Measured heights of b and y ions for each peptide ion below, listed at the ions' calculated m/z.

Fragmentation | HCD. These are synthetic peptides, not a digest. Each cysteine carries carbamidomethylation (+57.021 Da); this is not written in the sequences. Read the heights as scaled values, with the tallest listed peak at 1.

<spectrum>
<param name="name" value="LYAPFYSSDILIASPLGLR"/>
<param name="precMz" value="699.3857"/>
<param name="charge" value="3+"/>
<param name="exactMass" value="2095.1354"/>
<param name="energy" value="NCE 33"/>
<mz>713.430 642.393 826.515 555.361 277.155 939.599 1044.467 1157.551 175.119 345.224 348.192 755.376 278.184 458.309 592.313 1341.774 1052.683 1270.635 1504.837 1254.742 321.700 1167.710 842.408 288.203</mz>
<intensity>1.00 0.62 0.56 0.39 0.30 0.22 0.15 0.15 0.15 0.08 0.08 0.07 0.07 0.07 0.05 0.04 0.04 0.04 0.03 0.03 0.02 0.02 0.02 0.01</intensity>
<label>"y7" "y6" "y8" "y5" "b2" "y9" "b9" "b10" "y1" "y3" "b3" "b6" "y5 2+" "y4" "b5" "y13" "y10" "b11" "y14" "y12" "y6 2+" "y11" "b7" "y2"</label>
</spectrum>

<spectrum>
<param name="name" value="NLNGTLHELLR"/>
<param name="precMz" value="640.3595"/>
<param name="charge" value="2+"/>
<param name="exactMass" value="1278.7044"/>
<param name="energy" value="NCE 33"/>
<mz>667.389 288.203 938.542 175.119 469.775 530.330 780.473 228.134 334.198 401.287 881.520 390.740 441.264</mz>
<intensity>1.00 0.86 0.84 0.70 0.61 0.55 0.48 0.43 0.35 0.33 0.32 0.11 0.11</intensity>
<label>"y5" "y2" "y8" "y1" "y8 2+" "y4" "y6" "b2" "y5 2+" "y3" "y7" "y6 2+" "y7 2+"</label>
</spectrum>

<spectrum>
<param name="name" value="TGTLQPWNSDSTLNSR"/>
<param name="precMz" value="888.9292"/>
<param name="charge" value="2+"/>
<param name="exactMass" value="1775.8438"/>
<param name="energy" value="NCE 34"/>
<mz>1276.592 175.119 677.358 260.124 879.417 993.460 376.194 792.385 1179.539 373.208 1404.650 159.076 501.267</mz>
<intensity>1.00 0.31 0.19 0.16 0.14 0.10 0.09 0.07 0.07 0.05 0.05 0.05 0.03</intensity>
<label>"y11" "y1" "y6" "b3" "y8" "y9" "y3" "y7" "y10" "b4" "y12" "b2" "b5"</label>
</spectrum>

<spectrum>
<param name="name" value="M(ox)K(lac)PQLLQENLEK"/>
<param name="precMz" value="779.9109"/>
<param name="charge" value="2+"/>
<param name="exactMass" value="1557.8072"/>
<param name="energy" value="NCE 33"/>
<mz>632.325 276.155 389.239 760.384 147.113 573.270 1170.582 799.438 986.552 686.354 927.497</mz>
<intensity>1.00 0.80 0.77 0.72 0.58 0.20 0.09 0.08 0.08 0.07 0.06</intensity>
<label>"y5" "y2" "y3" "y6" "y1" "b4" "b9" "b6" "y8" "b5" "b7"</label>
</spectrum>

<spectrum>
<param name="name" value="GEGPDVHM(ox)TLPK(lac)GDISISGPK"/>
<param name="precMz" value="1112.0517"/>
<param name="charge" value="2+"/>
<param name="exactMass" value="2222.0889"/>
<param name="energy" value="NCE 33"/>
<mz>1170.636 388.219 692.300 527.237 244.166 1053.467 301.187 701.419 147.113</mz>
<intensity>1.00 0.61 0.58 0.39 0.39 0.34 0.34 0.31 0.23</intensity>
<label>"y11" "y4" "b7" "b10 2+" "y2" "b10" "y3" "y7" "y1"</label>
</spectrum>

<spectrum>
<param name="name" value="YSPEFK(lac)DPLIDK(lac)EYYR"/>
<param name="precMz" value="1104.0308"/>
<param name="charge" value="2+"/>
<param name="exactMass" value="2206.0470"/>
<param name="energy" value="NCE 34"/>
<mz>1268.652 1383.679 830.404 945.431 175.119 1583.795 1058.515 501.246 1730.864 624.266 1171.599 251.103 338.182 477.198 824.383 978.983 630.288</mz>
<intensity>1.00 0.30 0.27 0.20 0.12 0.11 0.11 0.09 0.08 0.06 0.05 0.03 0.03 0.02 0.02 0.02 0.02</intensity>
<label>"y9" "y10" "y5" "y6" "y1" "y11" "y7" "y3" "y12" "b5" "y8" "b2" "y2" "b4" "b6" "y14 2+" "y4"</label>
</spectrum>

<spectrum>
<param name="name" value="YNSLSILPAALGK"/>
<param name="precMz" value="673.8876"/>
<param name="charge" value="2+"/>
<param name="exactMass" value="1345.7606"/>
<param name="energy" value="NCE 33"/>
<mz>147.113 556.345 278.114 869.545 317.218 365.146 669.429 204.134 388.255 982.630</mz>
<intensity>1.00 0.92 0.61 0.32 0.24 0.23 0.20 0.19 0.12 0.07</intensity>
<label>"y1" "y6" "b2" "y9" "y3" "b3" "y7" "y2" "y4" "y10"</label>
</spectrum>

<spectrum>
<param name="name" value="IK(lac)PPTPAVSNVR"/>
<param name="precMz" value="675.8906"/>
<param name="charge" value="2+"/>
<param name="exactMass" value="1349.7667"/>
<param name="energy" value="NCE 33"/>
<mz>519.291 1037.574 742.421 314.207 940.521 371.714 175.119 843.468 470.764 422.238 475.262 645.368 574.331 411.260 619.349</mz>
<intensity>1.00 0.81 0.18 0.15 0.15 0.09 0.06 0.05 0.04 0.03 0.02 0.01 0.01 0.01 0.01</intensity>
<label>"y10 2+" "y10" "y7" "b2" "y9" "y7 2+" "y1" "y8" "y9 2+" "y8 2+" "y4" "y6" "y5" "b3" "y11 2+"</label>
</spectrum>

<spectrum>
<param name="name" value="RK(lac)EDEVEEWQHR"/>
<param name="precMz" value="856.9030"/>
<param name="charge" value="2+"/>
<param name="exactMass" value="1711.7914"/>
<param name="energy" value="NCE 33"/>
<mz>175.119 601.294 1112.512 1087.490 1538.687 626.316 1401.628 958.448 1556.698 755.358 1273.570 730.337 486.267 1227.539 983.469 778.852 312.178 1356.582 884.401 829.405 769.847 440.236</mz>
<intensity>1.00 0.70 0.58 0.40 0.37 0.36 0.33 0.27 0.23 0.22 0.18 0.17 0.14 0.14 0.12 0.12 0.11 0.09 0.09 0.08 0.07 0.06</intensity>
<label>"y1" "b4" "y8" "b8" "b11" "y4" "b10" "b7" "y11" "y5" "b9" "b5" "b3" "y9" "y7" "y11 2+" "y2" "y10" "y6" "b6" "b11 2+" "y3"</label>
</spectrum>

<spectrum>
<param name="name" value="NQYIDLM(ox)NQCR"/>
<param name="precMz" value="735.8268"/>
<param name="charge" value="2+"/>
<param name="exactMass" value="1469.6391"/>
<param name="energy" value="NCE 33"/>
<mz>243.109 406.172 175.119 634.283 894.403</mz>
<intensity>1.00 0.68 0.25 0.03 0.02</intensity>
<label>"b2" "b3" "y1" "b5" "b7"</label>
</spectrum>

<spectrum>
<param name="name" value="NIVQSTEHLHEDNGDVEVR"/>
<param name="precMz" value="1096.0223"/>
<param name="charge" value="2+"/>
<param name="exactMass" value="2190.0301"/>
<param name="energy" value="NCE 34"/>
<mz>1169.518 228.134 502.298 788.390 274.187 1032.459 175.119 1282.602 327.203 1419.661 909.442 903.417 1022.527 982.459 1864.842 674.347 1736.783 1548.704 932.925 585.263</mz>
<intensity>1.00 0.84 0.69 0.61 0.56 0.49 0.49 0.46 0.38 0.33 0.32 0.29 0.24 0.21 0.19 0.13 0.13 0.13 0.11 0.09</intensity>
<label>"y10" "b2" "y4" "y7" "y2" "y9" "y1" "y11" "b3" "y12" "b8" "y8" "b9" "y17 2+" "y16" "y6" "y15" "y13" "y16 2+" "y10 2+"</label>
</spectrum>